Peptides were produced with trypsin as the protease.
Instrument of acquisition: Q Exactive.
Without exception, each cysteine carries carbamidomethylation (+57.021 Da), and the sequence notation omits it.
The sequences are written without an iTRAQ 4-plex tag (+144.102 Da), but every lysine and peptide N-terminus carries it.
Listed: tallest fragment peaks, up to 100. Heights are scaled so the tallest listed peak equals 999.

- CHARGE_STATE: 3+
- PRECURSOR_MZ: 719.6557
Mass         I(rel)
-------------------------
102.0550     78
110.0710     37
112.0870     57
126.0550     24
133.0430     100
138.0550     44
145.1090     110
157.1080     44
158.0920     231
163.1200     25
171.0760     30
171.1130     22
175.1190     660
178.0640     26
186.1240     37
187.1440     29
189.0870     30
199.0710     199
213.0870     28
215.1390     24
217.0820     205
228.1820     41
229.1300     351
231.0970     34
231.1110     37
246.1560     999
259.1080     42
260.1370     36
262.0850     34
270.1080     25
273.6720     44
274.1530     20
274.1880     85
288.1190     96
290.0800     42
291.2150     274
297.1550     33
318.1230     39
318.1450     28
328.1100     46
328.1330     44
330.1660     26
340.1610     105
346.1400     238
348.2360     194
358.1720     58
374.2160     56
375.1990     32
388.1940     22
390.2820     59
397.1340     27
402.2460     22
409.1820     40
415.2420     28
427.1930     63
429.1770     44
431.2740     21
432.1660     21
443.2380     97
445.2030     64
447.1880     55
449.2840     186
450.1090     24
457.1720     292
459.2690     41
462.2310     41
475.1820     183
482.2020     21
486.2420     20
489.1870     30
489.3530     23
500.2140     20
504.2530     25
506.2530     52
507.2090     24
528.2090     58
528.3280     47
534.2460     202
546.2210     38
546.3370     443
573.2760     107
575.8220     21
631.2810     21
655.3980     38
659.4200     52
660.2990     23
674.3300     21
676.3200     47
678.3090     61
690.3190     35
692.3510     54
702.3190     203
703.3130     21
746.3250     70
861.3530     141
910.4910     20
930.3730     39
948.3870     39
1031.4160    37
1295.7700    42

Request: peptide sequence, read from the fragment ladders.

The precursor has m/z 719.6557 and charge 3+, which gives a neutral mass of 2155.945 Da.

y series, C-terminal end first, starting from the mass of water plus a proton (19.018):
y1 291.2150: +272.1972 = K(+144.10)
y2 348.2360: +57.0210 = G
y3 449.2840: +101.0480 = T
y4 546.3370: +97.0530 = P
y5 659.4200: +113.0830 = L/I
Gap between the last y ion and the whole peptide (MH+): 1497.53 = a stretch that the mass alone does not identify

b series, reading in from the N-terminus, initial value a proton (1.007):
b1 246.1560: +245.1487 = T with the terminal +144.10
b2 374.2160: +128.0600 = Q
b3 534.2460: +160.0300 = C(+57.02)
b5 746.3250: +212.0790 = tentatively D + P, order unknown
b6 861.3530: +115.0280 = D
b7 948.3870: +87.0340 = S

b 948.3870 plus y 659.4200 differs from the neutral mass plus two protons by 550.15 = a stretch that the mass alone does not identify

So far the sequence reads TQC{212.0790}DS{550.15}LPTGK, with masses in place of the unread parts. L stands for leucine or isoleucine, which have the same mass.

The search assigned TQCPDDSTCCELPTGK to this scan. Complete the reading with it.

212.0790 = PD (calculated 212.080)
550.15 = TC[+57.0215]C[+57.0215]E (calculated 550.152)
Its calculated mass is 2155.943 Da, and the precursor gives 2155.945.

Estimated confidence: 99%
Ions assigned: 102.0550 -> immonium E, 133.0430 -> immonium C(cam), 145.1090 -> whole tag, 246.1560 -> b1, 273.6720 -> y4++, 274.1880 -> y1-NH3, 291.2150 -> y1, 348.2360 -> y2, 374.2160 -> b2, 431.2740 -> y3-H2O, 449.2840 -> y3, 450.1090 -> internal CCE, 500.2140 -> internal CELP, 506.2530 -> a3, 528.3280 -> y4-H2O, 534.2460 -> b3, 546.3370 -> y4, 659.4200 -> y5, 746.3250 -> b5, 861.3530 -> b6, 930.3730 -> b7-H2O, 948.3870 -> b7, 1031.4160 -> b8-H2O